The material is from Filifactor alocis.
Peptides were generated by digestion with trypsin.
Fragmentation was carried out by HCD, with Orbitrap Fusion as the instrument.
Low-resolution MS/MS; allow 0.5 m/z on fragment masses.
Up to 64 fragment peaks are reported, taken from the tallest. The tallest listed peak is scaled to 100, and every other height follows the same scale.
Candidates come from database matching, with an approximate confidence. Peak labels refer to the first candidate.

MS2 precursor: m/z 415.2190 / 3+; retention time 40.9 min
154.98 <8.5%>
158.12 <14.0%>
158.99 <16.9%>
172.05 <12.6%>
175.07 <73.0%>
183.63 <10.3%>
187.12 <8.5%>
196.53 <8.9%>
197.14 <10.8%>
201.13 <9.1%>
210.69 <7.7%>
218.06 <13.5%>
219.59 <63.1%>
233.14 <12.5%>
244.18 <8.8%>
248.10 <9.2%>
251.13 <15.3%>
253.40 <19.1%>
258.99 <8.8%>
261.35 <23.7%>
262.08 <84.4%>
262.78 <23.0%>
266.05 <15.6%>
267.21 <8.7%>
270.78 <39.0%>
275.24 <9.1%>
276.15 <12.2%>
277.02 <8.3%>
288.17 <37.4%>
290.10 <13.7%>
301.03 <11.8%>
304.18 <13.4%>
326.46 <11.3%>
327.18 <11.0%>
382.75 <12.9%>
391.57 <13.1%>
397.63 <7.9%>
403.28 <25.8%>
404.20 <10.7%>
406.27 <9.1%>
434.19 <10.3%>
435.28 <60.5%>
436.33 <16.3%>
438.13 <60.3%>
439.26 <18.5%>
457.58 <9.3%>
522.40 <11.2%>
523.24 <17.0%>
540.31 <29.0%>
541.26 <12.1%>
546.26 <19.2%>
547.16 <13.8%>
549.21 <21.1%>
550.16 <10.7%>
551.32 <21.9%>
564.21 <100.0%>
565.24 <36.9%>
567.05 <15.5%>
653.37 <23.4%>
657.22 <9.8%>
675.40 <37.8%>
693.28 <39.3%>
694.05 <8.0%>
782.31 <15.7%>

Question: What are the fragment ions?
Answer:
m/z 175.07: y1
m/z 210.69: b4-H2O++
m/z 219.59: b4++
m/z 248.10: b2-H2O
m/z 266.05: b2
m/z 270.78: b7+++
m/z 276.15: b5++
m/z 288.17: y2
m/z 435.28: y3
m/z 436.33: y3 isotope
m/z 438.13: b4
m/z 439.26: b4 isotope
m/z 546.26: y4-H2O
m/z 551.32: b5
m/z 564.21: y4
m/z 565.24: y4 isotope
m/z 693.28: y5

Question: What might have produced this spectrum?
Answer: HKGDIEEFIR, probability 0.99